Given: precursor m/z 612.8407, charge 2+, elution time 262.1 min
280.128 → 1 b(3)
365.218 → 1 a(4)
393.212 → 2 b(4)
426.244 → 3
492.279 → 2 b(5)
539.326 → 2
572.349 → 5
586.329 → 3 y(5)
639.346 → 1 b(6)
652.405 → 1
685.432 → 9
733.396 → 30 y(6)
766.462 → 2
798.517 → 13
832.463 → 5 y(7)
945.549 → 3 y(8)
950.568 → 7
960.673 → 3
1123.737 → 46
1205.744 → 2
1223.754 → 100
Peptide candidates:
1. [-17.0265]-QAPLVFVNPTR | 90%
PTMs: cyclisation to pyroglutamate on the N-terminus; Calculated mass: 1223.6663 Da; Precursor error: +0.5 ppm; Share of listed intensity explained: 20%; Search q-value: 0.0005; Protein match: UEV domain-containing protein (LOC112278494, A0A2K1IAG6); Position in protein: 104-114; Neutral mass: 1223.667 Da

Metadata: The analysed material came from Physcomitrium patens. Protein cleavage by trypsin. Tandem mass spectra were obtained on LTQ Orbitrap Velos.